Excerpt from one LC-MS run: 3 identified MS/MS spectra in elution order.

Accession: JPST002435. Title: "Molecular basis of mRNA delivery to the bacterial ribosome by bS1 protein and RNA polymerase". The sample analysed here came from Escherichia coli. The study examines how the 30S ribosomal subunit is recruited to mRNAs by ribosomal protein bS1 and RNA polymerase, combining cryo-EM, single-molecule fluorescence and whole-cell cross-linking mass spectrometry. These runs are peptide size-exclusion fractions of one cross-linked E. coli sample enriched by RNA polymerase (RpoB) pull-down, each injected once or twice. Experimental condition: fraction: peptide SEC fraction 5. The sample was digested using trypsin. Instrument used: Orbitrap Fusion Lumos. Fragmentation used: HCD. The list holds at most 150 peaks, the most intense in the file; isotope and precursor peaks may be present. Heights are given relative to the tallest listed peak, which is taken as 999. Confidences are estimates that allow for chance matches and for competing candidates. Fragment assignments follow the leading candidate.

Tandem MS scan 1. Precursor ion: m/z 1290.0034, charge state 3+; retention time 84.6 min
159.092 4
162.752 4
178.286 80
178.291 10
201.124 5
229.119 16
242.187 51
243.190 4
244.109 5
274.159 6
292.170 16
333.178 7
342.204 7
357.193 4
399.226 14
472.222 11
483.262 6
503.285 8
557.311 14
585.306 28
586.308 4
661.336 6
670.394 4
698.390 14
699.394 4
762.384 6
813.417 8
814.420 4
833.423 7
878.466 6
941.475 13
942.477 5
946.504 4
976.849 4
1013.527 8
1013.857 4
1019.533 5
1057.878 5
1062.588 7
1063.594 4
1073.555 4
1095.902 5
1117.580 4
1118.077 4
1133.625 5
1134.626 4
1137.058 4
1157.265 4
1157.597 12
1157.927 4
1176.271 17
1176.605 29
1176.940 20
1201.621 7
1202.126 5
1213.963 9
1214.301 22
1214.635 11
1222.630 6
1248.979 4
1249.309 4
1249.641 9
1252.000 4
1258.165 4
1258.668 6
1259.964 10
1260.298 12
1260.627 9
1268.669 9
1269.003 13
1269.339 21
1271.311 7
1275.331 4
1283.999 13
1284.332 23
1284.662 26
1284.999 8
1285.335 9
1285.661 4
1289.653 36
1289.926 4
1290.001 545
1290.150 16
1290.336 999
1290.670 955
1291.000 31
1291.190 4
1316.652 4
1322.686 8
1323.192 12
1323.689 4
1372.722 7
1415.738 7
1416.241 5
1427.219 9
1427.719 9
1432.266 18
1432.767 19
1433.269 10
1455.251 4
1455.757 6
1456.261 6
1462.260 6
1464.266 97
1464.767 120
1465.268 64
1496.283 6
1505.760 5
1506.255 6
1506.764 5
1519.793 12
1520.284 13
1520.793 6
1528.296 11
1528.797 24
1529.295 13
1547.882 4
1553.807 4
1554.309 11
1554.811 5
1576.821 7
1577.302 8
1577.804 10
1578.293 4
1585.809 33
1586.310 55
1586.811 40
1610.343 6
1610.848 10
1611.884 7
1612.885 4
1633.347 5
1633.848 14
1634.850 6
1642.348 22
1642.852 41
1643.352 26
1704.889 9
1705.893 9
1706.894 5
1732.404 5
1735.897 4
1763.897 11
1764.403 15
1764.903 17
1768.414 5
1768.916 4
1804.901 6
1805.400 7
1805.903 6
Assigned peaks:
| m/z | ion |
|---|---|
| 661.34 | y7 |
| 762.38 | y8 |
| 833.42 | y9 |
| 946.50 | y10 |
| 1611.88 | y16 |
| 1201.62 | y23^2 |
| 1258.17 | y24^2 |
| 1322.69 | y25^2 |
| 1415.74 | y27^2 |
| 1464.27 | y28^2 |
| 1528.30 | y29^2 |
| 1585.81 | y30^2 |
| 1642.35 | y31^2 |
| 1763.90 | y33^2 |
| 1176.27 | y33^3 |
| 1213.96 | y34^3 |
| 229.12 | b2 |
| 342.20 | b3 |
| 399.23 | b4 |
| 585.31 | b5 |
| 698.39 | b6 |
| 813.42 | b7 |
| 941.48 | b8 |
| 1547.88 | y16-64 |
| 1432.27 | y28-64^2 |
| 1455.25 | y28-18^2 |
| 1519.79 | y29-17^2 |
| 1553.81 | y30-64^2 |
| 1577.30 | y30-17^2 |
| 1610.34 | y31-64^2 |
| 1633.35 | y31-18^2 |
| 1633.85 | y31-17^2 |
| 201.12 | a2 |
| 557.31 | a5 |
| 670.39 | a6 |
| 1268.67 | precursor-64^3 |
| 1284.00 | precursor-18^3 |
| 1290.00 | precursor^3 |
| 244.11 | internal GW |
| 357.19 | internal IGW |
| 472.22 | internal GWID |
| 159.09 | imm(W) |
| 586.31 | b5 M+1 |
| 699.39 | b6 M+1 |
| 814.42 | b7 M+1 |
| 942.48 | b8 M+1 |
| 1176.61 | y33^3 M+1 |
| 1176.94 | y33^3 M+2 |
| 1202.13 | y23^2 M+1 |
| 1214.30 | y34^3 M+1 |
| 1214.64 | y34^3 M+2 |
| 1258.67 | y24^2 M+1 |
| 1269.00 | precursor-64^3 M+1 |
| 1269.34 | precursor-64^3 M+2 |
| 1284.33 | precursor-18^3 M+1 |
| 1284.66 | precursor-18^3 M+2 |
| 1285.00 | precursor-18^3 M+3 |
| 1290.34 | precursor^3 M+1 |
| 1290.67 | precursor^3 M+2 |
| 1291.00 | precursor^3 M+3 |
| 1323.19 | y25^2 M+1 |
| 1323.69 | y25^2 M+2 |
| 1416.24 | y27^2 M+1 |
| 1432.77 | y28-64^2 M+1 |
| 1433.27 | y28-64^2 M+2 |
| 1455.76 | y28-18^2 M+1 |
| 1456.26 | y28-18^2 M+2 |
| 1464.77 | y28^2 M+1 |
| 1465.27 | y28^2 M+2 |
| 1520.28 | y29-17^2 M+1 |
| 1520.79 | y29-17^2 M+2 |
| 1528.80 | y29^2 M+1 |
| 1529.30 | y29^2 M+2 |
| 1554.31 | y30-64^2 M+1 |
| 1554.81 | y30-64^2 M+2 |
| 1577.80 | y30-17^2 M+1 |
| 1578.29 | y30-17^2 M+2 |
| 1586.31 | y30^2 M+1 |
| 1586.81 | y30^2 M+2 |
| 1610.85 | y31-64^2 M+1 |
| 1612.89 | y16 M+1 |
| 1642.85 | y31^2 M+1 |
| 1643.35 | y31^2 M+2 |
| 1764.40 | y33^2 M+1 |
| 1764.90 | y33^2 M+2 |
Assignment: DLIGWIDQPSVELSNALMHHPDINLILATGGPGM(+15.99)VK
Confidence: 90%
Other candidates: none
Modified residues: oxidation on M34
Explained intensity: 87%
Cleavages seen: 16 of 35
Residues the ladder does not order: D1-L2, S10-V11, S14-H20, P21-I26, G30-K36

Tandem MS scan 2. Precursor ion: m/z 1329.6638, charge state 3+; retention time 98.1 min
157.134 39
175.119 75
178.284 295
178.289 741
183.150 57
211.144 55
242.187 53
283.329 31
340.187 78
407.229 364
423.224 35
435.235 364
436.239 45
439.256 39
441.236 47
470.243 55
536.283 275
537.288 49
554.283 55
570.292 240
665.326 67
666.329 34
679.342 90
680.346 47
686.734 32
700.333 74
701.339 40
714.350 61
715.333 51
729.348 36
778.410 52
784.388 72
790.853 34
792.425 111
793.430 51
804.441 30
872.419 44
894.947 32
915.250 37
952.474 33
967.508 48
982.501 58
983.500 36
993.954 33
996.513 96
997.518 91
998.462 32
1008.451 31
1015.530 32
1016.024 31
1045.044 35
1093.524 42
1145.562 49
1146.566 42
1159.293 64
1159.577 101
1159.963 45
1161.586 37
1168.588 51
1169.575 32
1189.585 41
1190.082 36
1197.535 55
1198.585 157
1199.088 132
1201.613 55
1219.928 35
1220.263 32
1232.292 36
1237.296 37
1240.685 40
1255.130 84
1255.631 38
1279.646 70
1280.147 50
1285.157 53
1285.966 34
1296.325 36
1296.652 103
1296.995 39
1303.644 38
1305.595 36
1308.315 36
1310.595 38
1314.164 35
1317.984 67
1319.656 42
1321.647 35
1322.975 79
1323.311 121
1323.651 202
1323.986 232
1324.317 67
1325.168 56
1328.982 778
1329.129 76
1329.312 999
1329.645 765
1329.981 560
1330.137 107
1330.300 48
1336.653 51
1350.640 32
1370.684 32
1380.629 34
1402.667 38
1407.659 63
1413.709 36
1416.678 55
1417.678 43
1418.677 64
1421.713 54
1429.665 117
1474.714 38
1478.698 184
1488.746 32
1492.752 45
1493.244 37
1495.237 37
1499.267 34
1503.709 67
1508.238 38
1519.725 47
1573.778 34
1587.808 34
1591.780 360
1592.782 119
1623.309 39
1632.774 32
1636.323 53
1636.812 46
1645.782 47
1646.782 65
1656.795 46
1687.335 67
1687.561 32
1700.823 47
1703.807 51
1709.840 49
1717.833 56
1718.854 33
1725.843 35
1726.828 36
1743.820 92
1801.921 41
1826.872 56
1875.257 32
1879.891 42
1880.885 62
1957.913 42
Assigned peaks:
| m/z | ion |
|---|---|
| 407.23 | y3 |
| 570.29 | y4 |
| 784.39 | y6 |
| 1168.59 | y10 |
| 1429.67 | y12 |
| 715.33 | y12^2 |
| 1656.80 | y14 |
| 1743.82 | y15 |
| 872.42 | y15^2 |
| 1957.91 | y17 |
| 1093.52 | y19^2 |
| 1198.59 | y21^2 |
| 1255.13 | y22^2 |
| 1350.64 | b12 |
| 1407.66 | b13 |
| 1478.70 | b14 |
| 1591.78 | b15 |
| 1801.92 | b17 |
| 1189.59 | y21-18^2 |
| 1573.78 | b15-18 |
| 157.13 | a2 |
| 1308.32 | precursor-64^3 |
| 1329.65 | precursor^3 |
| 340.19 | internal PIE |
| 439.26 | internal PIEV |
| 554.28 | internal PIEVD |
| 1190.08 | y21-18^2 M+1 |
| 1199.09 | y21^2 M+1 |
| 1255.63 | y22^2 M+1 |
| 1329.98 | precursor^3 M+1 |
| 1592.78 | b15 M+1 |
Assignment: IAPIFFNTMEDAGALPIEVDVSNLNM(+15.99)GDVIDVYPYK
Confidence: 90%
Other candidates: none
Modified residues: oxidation on M26
Explained intensity: 30%
Cleavages seen: 13 of 35
Residues the ladder does not order: I1-A12, P16-I17, E18-V19, D20-V21, N23-L24, N25-M26, G27-I30, D31-V32, P34-K36

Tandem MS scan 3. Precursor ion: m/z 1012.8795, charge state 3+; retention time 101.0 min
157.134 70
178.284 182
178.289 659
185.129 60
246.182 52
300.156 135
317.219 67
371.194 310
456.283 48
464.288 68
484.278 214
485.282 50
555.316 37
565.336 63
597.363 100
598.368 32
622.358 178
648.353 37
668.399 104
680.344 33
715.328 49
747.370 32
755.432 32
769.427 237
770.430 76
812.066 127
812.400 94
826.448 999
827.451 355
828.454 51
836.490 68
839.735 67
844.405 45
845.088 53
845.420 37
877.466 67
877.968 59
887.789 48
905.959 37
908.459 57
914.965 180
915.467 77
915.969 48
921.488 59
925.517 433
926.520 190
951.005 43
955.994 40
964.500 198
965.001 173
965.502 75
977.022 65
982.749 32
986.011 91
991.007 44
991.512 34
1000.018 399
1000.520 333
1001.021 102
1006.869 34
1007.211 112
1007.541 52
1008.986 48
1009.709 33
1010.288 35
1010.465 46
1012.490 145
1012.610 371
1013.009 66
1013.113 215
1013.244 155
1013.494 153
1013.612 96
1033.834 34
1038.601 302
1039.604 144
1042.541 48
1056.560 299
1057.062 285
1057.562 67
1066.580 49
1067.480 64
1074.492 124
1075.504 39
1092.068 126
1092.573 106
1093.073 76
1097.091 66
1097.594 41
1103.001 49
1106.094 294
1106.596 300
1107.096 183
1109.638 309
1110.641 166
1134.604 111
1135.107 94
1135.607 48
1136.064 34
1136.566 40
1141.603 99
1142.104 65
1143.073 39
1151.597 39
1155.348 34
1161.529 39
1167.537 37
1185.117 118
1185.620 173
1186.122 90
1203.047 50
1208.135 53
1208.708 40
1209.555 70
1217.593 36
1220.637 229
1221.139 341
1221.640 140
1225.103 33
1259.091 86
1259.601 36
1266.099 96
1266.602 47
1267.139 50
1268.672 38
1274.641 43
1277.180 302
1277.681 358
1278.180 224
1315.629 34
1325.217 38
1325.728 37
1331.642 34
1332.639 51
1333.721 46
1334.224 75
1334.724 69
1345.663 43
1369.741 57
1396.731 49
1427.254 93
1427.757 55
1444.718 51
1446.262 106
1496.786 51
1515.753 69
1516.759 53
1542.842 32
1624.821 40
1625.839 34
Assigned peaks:
| m/z | ion |
|---|---|
| 246.18 | y2 |
| 317.22 | y3 |
| 464.29 | y4 |
| 565.34 | y5 |
| 622.36 | y6 |
| 769.43 | y7 |
| 826.45 | y8 |
| 925.52 | y9 |
| 1038.60 | y10 |
| 1109.64 | y11 |
| 1208.71 | y12 |
| 1624.82 | y16 |
| 977.02 | y19^2 |
| 1092.07 | y21^2 |
| 1141.60 | y22^2 |
| 1185.12 | y23^2 |
| 1220.64 | y24^2 |
| 1277.18 | y25^2 |
| 1333.72 | y26^2 |
| 185.13 | b2 |
| 300.16 | b3 |
| 371.19 | b4 |
| 484.28 | b5 |
| 597.36 | b6 |
| 668.40 | b7 |
| 755.43 | b8 |
| 914.97 | b18^2 |
| 964.50 | b19^2 |
| 1000.02 | b20^2 |
| 1056.56 | b21^2 |
| 1106.09 | b22^2 |
| 1134.60 | b23^2 |
| 1208.14 | b24^2 |
| 1268.67 | y25-17^2 |
| 1325.22 | y26-17^2 |
| 836.49 | b9-18 |
| 1066.58 | b11-18 |
| 905.96 | b18-18^2 |
| 955.99 | b19-17^2 |
| 991.01 | b20-18^2 |
| 1097.09 | b22-18^2 |
| 157.13 | a2 |
| 456.28 | a5 |
| 1006.87 | precursor-18^3 |
| 1007.21 | precursor-17^3 |
| 485.28 | b5 M+1 |
| 598.37 | b6 M+1 |
| 770.43 | y7 M+1 |
| 827.45 | y8 M+1 |
| 828.45 | y8 M+2 |
| 915.47 | b18^2 M+1 |
| 915.97 | b18^2 M+2 |
| 926.52 | y9 M+1 |
| 965.00 | b19^2 M+1 |
| 965.50 | b19^2 M+2 |
| 991.51 | b20-18^2 M+1 |
| 1000.52 | b20^2 M+1 |
| 1001.02 | b20^2 M+2 |
| 1007.54 | precursor-17^3 M+1 |
| 1039.60 | y10 M+1 |
| 1057.06 | b21^2 M+1 |
| 1057.56 | b21^2 M+2 |
| 1092.57 | y21^2 M+1 |
| 1093.07 | y21^2 M+2 |
| 1097.59 | b22-18^2 M+1 |
| 1106.60 | b22^2 M+1 |
| 1107.10 | b22^2 M+2 |
| 1110.64 | y11 M+1 |
| 1135.11 | b23^2 M+1 |
| 1135.61 | b23^2 M+2 |
| 1142.10 | y22^2 M+1 |
| 1185.62 | y23^2 M+1 |
| 1186.12 | y23^2 M+2 |
| 1221.14 | y24^2 M+1 |
| 1221.64 | y24^2 M+2 |
| 1277.68 | y25^2 M+1 |
| 1278.18 | y25^2 M+2 |
| 1325.73 | y26-17^2 M+1 |
| 1334.22 | y26^2 M+1 |
| 1334.72 | y26^2 M+2 |
| 1625.84 | y16 M+1 |
Assignment: ALDAIIASVTESLKEGDDVALVGFGTFAVK
Confidence: 99%
Other candidates: none
Modified residues: none
Explained intensity: 69%
Cleavages seen: 21 of 29
Residues the ladder does not order: A1-L2, T10-E11, S12-K14, E15-D18, V29-K30